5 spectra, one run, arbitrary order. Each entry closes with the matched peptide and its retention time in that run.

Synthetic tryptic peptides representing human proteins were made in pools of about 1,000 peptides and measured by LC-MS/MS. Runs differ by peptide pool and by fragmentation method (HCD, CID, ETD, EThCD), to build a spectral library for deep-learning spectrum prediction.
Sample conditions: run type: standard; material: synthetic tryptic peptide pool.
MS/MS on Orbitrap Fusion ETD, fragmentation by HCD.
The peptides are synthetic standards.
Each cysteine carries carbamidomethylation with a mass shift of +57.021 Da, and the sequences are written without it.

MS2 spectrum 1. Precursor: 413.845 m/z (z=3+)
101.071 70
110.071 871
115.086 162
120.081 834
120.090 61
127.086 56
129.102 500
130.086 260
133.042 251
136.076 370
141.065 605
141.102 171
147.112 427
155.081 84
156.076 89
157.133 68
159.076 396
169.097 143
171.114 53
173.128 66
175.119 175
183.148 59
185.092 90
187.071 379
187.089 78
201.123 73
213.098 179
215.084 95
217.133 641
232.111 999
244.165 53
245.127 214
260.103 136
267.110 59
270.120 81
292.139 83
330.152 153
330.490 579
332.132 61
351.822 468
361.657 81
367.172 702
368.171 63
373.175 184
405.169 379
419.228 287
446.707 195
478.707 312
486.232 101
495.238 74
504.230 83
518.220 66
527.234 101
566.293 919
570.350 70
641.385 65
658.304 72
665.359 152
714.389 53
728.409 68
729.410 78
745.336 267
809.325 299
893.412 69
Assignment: ADPFSAM(ox)HPGHG (99%)
Matched peaks: imm(H) (110.07); imm(F) (120.08); a2 (159.08); b2 (187.07); y2 (213.10); y3 (270.12); internal-HPG (292.14); y10^3 (351.82); y7^2 (361.66); y4 (367.17); y4 M+1 (368.17); y8-64^2 (373.18); y8^2 (405.17); y9-64^2 (446.71); y9^2 (478.71); y10-64^2 (495.24); y5 (504.23); b5 (518.22); y10^2 (527.23); y7-64 (658.30); y8-64 (745.34); y8 (809.33)
RT: 18.4 min

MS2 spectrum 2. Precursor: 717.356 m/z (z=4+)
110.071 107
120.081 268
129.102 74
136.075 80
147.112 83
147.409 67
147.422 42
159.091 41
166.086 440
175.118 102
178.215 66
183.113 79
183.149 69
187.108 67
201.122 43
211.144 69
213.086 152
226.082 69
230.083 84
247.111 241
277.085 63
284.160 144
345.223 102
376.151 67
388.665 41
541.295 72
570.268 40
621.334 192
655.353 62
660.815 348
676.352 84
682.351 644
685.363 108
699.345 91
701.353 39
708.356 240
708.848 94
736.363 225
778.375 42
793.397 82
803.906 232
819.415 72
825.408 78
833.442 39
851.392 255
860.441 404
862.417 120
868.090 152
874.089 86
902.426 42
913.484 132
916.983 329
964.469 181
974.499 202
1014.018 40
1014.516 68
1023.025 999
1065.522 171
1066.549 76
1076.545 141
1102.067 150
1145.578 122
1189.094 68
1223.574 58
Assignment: VM(ox)ENSSGTPDILTRHFTIDDFEIGR (90%)
Matched peaks: imm(H) (110.07); imm(F) (120.08); y1 (175.12); b2-64 (183.11); internal-PD (213.09); b2 (247.11); internal-M(ox)E (277.09); y3 (345.22); b3 (376.15); y5 (621.33); y17^3 (682.35); parent-64^4 (701.35); y6 (736.36); y13^2 (803.91); y7 (851.39); y14^2 (860.44); y23^3 (874.09); y15^2 (916.98); y8 (964.47); y16^2 (974.50); y17-18^2 (1014.02); y17-17^2 (1014.52); y17^2 (1023.03); y9 (1065.52); y19^2 (1102.07); y20^2 (1145.58); y21^2 (1189.09)
RT: 44.1 min

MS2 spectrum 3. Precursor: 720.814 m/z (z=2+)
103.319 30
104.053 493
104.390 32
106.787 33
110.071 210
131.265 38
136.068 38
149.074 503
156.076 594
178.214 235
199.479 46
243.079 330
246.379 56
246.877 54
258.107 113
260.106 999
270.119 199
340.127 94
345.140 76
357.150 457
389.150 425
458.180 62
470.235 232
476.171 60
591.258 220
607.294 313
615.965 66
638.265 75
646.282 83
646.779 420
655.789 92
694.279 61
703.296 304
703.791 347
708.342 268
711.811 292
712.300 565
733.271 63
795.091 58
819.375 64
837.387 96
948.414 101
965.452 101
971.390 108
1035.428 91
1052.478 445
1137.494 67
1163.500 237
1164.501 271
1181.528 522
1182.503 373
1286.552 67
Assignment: MQESQETHISNH (99%)
Matched peaks: imm(M) (104.05); imm(H) (110.07); y1 (156.08); b2-17 (243.08); internal-QE (258.11); b2 (260.11); y2 (270.12); y3-17 (340.13); internal-QES (345.14); y3 (357.15); b3 (389.15); y4 (470.24); b4 (476.17); y10^2 (591.26); y5 (607.29); y11-18^2 (646.28); y11-17^2 (646.78); y6 (708.34); parent-18^2 (711.81); parent-17^2 (712.30); b6 (733.27); y7-18 (819.38); y7 (837.39); y8-17 (948.41); y8 (965.45); b8 (971.39); y9-17 (1035.43); y9 (1052.48); y10-18 (1163.50); y10-17 (1164.50); y10 (1181.53)
RT: 12.4 min

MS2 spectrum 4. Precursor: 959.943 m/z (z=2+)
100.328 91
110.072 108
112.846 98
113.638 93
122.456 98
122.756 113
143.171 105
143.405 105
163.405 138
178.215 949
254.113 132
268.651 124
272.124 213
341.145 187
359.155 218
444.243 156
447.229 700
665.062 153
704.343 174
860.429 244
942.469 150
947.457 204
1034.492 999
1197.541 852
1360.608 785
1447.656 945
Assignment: PSSSLSYYSSGLQDGAGSR (99%)
Matched peaks: b3-18 (254.11); b3 (272.12); b4-18 (341.15); b4 (359.16); y5 (447.23); b7-18 (704.34); y9 (860.43); y10 (947.46); y11 (1034.49); y12 (1197.54); y13 (1360.61); y14 (1447.66)
RT: 30.8 min

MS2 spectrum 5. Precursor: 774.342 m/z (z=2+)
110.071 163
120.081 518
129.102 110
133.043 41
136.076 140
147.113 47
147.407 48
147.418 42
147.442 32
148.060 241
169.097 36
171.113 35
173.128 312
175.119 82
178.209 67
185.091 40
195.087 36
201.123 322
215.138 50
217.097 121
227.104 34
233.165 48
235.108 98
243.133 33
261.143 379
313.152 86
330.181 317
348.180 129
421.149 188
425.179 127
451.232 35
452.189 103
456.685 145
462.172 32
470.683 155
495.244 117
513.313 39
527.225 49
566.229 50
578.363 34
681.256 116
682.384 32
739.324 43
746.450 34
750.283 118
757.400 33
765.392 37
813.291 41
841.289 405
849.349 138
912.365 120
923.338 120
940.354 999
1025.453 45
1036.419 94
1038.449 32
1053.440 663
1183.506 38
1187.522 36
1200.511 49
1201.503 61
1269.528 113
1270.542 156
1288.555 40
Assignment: NAEHNDCVIFSLE (99%)
Matched peaks: imm(H) (110.07); imm(F) (120.08); imm(C(cam)) (133.04); y1 (148.06); internal-SL-28 (173.13); internal-SL (201.12); internal-FS-18 (217.10); internal-FS (235.11); y2-18 (243.13); y2 (261.14); y3 (348.18); b7^2 (421.15); b4 (452.19); b8-17^2 (462.17); b8^2 (470.68); y4 (495.24); b9^2 (527.23); b5 (566.23); b6 (681.26); a7 (813.29); b7 (841.29); a8 (912.37); b8-17 (923.34); b8 (940.35); a9 (1025.45); b9-17 (1036.42); b9 (1053.44); b10 (1200.51); b10 M+1 (1201.50); b11-18 (1269.53); b11-18 M+1 (1270.54)
RT: 41.3 min